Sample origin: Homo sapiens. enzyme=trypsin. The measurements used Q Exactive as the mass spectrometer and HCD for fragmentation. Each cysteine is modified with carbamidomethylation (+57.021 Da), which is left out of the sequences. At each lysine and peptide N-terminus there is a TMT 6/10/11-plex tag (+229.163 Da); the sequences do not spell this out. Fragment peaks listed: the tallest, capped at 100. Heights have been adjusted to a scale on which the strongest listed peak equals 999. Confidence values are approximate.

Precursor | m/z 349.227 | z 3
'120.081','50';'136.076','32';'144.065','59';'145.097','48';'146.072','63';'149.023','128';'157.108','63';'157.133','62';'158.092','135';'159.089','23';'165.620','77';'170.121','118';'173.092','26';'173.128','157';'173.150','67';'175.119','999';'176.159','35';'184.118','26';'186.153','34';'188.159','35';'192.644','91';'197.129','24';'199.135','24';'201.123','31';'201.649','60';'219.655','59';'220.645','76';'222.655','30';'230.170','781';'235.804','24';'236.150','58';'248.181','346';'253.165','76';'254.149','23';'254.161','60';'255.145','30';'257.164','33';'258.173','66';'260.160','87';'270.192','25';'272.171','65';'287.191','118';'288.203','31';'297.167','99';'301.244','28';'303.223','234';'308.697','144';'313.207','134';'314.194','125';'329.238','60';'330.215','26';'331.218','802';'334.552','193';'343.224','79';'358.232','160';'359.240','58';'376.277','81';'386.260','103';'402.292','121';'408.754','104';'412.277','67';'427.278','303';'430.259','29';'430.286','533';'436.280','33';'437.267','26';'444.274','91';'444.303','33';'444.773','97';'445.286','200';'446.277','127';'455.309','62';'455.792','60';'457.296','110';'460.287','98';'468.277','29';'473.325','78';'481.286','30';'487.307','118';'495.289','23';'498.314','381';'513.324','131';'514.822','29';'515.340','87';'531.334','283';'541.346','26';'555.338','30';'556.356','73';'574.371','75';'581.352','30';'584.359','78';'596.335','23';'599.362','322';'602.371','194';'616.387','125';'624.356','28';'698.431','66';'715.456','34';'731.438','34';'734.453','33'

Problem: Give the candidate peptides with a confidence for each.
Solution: TVTALRR (near certain, 99%)

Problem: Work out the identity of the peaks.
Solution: 145.097 is internal-TA-28, 157.108 is y1-18, 158.092 is y1-17, 173.092 is internal-TA, 173.128 is internal-VT-28, 175.119 is y1, 201.123 is internal-VT, 222.655 is y3^2, 230.170 is whole tag, 258.173 is y4^2, 270.192 is internal-LR, 303.223 is a1, 308.697 is y5^2, 313.207 is y2-18, 314.194 is y2-17, 331.218 is b1, 343.224 is parent-18^3, 358.232 is y6^2, 402.292 is a2, 412.277 is b2-18, 427.278 is y3-17, 430.286 is b2, 436.280 is b6^2, 444.303 is y3, 498.314 is y4-17, 513.324 is b3-18, 515.340 is y4, 531.334 is b3, 574.371 is a4, 584.359 is b4-18, 599.362 is y5-17, 602.371 is b4, 616.387 is y5, 698.431 is y6-17, 715.456 is b5